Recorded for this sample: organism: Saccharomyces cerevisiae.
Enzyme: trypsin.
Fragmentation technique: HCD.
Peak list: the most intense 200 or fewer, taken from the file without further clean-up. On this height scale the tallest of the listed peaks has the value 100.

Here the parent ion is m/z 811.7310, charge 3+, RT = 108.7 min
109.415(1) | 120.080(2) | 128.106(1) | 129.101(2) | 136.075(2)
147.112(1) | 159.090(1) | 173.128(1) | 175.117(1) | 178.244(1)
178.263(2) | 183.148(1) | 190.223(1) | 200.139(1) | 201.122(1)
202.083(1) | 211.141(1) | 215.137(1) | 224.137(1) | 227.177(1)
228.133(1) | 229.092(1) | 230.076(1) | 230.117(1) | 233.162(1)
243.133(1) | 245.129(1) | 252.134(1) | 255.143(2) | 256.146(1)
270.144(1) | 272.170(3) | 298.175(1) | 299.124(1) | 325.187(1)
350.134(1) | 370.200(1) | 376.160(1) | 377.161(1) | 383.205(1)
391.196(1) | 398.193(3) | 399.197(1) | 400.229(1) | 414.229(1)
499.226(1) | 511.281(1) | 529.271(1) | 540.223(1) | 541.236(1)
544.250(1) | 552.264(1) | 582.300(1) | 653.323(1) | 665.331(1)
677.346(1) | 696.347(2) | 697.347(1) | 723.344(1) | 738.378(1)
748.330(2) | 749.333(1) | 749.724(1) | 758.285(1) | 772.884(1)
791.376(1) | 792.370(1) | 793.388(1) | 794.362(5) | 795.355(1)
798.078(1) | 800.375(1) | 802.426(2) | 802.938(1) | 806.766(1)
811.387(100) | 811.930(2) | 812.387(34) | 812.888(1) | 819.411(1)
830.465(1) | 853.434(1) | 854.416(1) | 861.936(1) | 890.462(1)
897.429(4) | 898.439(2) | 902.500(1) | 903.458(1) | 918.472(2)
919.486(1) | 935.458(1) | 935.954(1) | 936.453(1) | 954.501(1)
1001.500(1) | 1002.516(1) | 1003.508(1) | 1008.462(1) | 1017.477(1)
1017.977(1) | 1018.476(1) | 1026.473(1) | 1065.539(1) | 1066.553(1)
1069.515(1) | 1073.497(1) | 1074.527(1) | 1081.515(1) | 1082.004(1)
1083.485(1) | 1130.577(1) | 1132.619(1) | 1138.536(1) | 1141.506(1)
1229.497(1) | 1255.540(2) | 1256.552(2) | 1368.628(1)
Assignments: 147.11 y1 | 552.26 y4 | 653.32 y5 | 800.38 y6 | 897.43 y7 | 1026.47 y8 | 1141.51 y9 | 1255.54 y10 | 1368.63 y11 | 819.41 b6 | 918.47 b7 | 1065.54 b8 | 129.10 y1-18 | 1008.46 y8-18 | 120.08 imm. F | 136.08 imm. Y | 159.09 imm. W | 898.44 y7+i | 1256.55 y10+i
Top hit: KFPYPWVFLNDEPFTEEFK [0.99]
Modified residues: none
Molecular formula: C121H161N23O31
Theoretical neutral mass: 2432.1729 Da
Error: -0.7 ppm
Cleavages seen: 11 of 18
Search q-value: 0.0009
Observed mass: 2432.171 Da
Order not fixed by the main ion series: K1-W6, E16-F18